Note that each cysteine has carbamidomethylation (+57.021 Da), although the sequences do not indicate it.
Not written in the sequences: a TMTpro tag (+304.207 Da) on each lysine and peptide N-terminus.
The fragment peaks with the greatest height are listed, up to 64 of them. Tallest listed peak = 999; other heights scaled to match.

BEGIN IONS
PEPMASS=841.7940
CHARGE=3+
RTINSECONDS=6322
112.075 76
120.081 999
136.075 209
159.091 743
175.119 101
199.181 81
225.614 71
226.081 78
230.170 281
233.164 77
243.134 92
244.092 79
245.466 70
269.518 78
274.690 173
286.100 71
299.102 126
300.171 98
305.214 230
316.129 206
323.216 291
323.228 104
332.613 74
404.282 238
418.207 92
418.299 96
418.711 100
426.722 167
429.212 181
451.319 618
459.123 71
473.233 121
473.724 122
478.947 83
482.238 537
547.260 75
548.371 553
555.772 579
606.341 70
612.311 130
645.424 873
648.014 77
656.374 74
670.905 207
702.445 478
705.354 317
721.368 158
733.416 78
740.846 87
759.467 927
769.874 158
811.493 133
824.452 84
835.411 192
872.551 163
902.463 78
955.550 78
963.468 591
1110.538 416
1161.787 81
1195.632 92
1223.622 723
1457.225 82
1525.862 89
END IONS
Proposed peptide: VSN(+0.98)DNQFLWELIGGPPK
Est. probability: 98%
PTMs: deamidation on N3
Calculated mass: 2522.3666 Da
Error: -2.6 ppm
Share of listed intensity explained: 63%
Taxon: Homo sapiens
Ion assignments:
* 120.081 = F immonium
* 159.091 = W immonium
* 243.134 = internal EL
* 274.690 = y2++
* 300.171 = internal LW
* 305.214 = whole tag
* 316.129 = internal WE
* 323.216 = y3++
* 404.282 = b1
* 429.212 = internal LWE
* 451.319 = y1
* 548.371 = y2
* 606.341 = b3
* 645.424 = y3
* 702.445 = y4
* 721.368 = b4
* 759.467 = y5
* 835.411 = b5
* 872.551 = y6
* 963.468 = b6
* 1110.538 = b7
* 1195.632 = a8
* 1223.622 = b8

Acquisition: The sample material stems from Homo sapiens. Proteolysis was carried out with trypsin. MS instrument: Orbitrap Exploris 480 | fragmentation: HCD.